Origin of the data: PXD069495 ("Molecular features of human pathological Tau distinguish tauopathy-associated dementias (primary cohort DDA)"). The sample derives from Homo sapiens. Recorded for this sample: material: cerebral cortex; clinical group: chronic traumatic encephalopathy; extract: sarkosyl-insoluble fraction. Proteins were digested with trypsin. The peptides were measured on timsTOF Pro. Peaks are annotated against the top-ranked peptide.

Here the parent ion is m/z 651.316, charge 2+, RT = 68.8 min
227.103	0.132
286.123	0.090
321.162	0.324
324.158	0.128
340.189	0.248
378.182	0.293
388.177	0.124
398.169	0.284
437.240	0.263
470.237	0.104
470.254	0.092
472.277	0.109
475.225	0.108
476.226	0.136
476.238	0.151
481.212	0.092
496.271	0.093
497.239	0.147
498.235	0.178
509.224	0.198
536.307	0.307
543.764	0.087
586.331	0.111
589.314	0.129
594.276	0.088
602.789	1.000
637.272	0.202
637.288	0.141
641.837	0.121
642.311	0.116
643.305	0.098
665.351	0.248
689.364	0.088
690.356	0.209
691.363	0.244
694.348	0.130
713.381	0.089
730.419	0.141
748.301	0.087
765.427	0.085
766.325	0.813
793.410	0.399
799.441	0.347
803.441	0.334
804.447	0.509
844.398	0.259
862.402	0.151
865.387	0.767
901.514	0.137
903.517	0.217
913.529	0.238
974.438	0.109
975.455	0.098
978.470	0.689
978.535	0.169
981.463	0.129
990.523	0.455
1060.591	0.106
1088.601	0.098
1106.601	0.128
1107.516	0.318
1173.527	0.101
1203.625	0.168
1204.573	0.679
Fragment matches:
m/z 227.10: PE internal
m/z 321.16: y2
m/z 324.16: b3
m/z 340.19: PEI internal
m/z 378.18: y3
m/z 437.24: b4
m/z 509.22: y4
m/z 536.31: b5
m/z 594.28: y10-NH3^2+
m/z 602.79: y10^2+
m/z 637.27: y5
m/z 642.31: p-H2O^2+
m/z 665.35: b6
m/z 748.30: y6-H2O
m/z 766.33: y6
m/z 793.41: b7
m/z 865.39: y7
m/z 978.47: y8
m/z 981.46: b9
m/z 1107.52: y9
m/z 1204.57: y10
Best hit: PPEIVEQMGC[Propionamide]K, probability 99%
PTMs: propionamide on C10
Molecular formula: C55H92N14O18S2
Calculated monoisotopic mass: 1300.6155 Da
Intensity explained: 51%
From protein: Vesicle-fusing ATPase (NSF, P46459)
Residues: 241-251
Observed mass: 1300.617 Da